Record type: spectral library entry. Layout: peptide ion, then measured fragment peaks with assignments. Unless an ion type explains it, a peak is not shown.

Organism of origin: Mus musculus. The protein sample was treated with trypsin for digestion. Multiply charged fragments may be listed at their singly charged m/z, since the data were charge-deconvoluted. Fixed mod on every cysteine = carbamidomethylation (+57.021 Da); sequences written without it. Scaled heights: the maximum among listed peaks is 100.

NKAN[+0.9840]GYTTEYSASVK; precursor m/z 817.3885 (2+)
129.10; 81% y1-H2O
130.09; 9% y1-NH3
136.08; 9% immonium Y
147.11; 23% y1
225.14; 14% b2-H2O
226.12; 47% b2-NH3
243.15; 44% b2
246.18; 7% y2
296.17; 17% b3-H2O
297.16; 9% b3-NH3
314.18; 44% b3
333.21; 13% y3
429.21; 21% b4
491.28; 19% y5
654.34; 18% y6
760.37; 11% y14++
783.38; 8% y7
884.44; 13% y8
985.48; 26% y9
1148.54; 14% y10
1205.57; 34% y11
1302.57; 13% y12-H2O
1320.60; 92% y12
1373.60; 9% y13-H2O
1391.63; 100% y13
1501.70; 9% y14-H2O
Estimated confidence: firm, 99%

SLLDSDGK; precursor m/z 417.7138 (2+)
129.10; 45% y1-H2O
130.09; 18% y1-NH3
147.11; 30% y1
173.13; 100% a2
186.12; 13% y2-H2O
201.12; 25% b2
204.13; 22% y2
406.19; 21% y4
521.22; 25% y5
634.30; 64% y6
Estimated confidence: firm, 99%